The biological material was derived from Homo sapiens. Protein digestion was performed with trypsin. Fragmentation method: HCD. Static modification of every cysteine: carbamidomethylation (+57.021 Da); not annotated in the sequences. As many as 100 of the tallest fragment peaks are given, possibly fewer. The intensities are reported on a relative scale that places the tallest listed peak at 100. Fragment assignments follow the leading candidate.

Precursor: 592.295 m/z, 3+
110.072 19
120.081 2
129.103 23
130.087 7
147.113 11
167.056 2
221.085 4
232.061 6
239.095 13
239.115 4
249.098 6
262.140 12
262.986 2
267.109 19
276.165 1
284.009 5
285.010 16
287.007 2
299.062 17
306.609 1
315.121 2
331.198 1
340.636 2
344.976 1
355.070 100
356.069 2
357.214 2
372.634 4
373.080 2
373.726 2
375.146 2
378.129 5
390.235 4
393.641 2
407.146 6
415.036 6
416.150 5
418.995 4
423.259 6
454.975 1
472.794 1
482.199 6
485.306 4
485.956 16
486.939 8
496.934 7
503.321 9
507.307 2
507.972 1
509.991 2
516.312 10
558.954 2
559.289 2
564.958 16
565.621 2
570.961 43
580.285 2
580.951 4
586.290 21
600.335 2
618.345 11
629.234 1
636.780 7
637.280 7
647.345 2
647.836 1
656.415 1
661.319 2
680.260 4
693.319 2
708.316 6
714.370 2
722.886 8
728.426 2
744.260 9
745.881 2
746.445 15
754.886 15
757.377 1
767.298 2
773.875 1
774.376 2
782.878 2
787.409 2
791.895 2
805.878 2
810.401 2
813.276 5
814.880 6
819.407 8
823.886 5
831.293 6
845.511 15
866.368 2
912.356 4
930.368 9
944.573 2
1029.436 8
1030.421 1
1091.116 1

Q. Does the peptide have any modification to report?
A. The answer is yes: oxidation on M5.

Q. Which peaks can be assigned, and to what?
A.
ion	m/z
prec-CH4SO^3	570.961
y1-H2O	129.103
prec-H2O^3	586.290
H immonium	110.072
b2	267.109
y6	746.445
y7	845.511
y13^2	754.886
y2	262.140
y5	618.345
y1	147.113
y9^2	516.312
y4	503.321
b6	744.260
b8	930.368
y13-CH4SO^2	722.886
b9	1029.436
y14^2	819.407
b11^2 13C	637.280
y1-NH3	130.087
b11^2	636.780
y7^2	423.259
b14^2	814.880
b7	831.293
b4	482.199
b2-H2O	249.098
b7-H2O^2	407.146
b7^2	416.150
b7-H2O	813.276
a2	239.115
y3	390.235
b8-H2O	912.356
b6^2	372.634
y4-H2O	485.306
b6-CH4SO	680.260
y5-H2O	600.335
y6^2	373.726
y9-H2O^2	507.307
y14-H2O^2	810.401
b14-H2O^2	805.878
y8	944.573
internal KDL	357.214
b12^2	693.319
b7-CH4SO	767.298
y13-H2O^2	745.881
b8-CH4SO	866.368
y14-CH4SO^2	787.409
b5^2	315.121
y11^2	647.345
y6-H2O	728.426
y8^2	472.794
b5	629.234
b13^2	757.377
b5-NH3^2	306.609

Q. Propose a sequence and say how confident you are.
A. HESQM[Oxidation]DSVVKDLKDK
Chance of being right: 99%
Alternatives: none found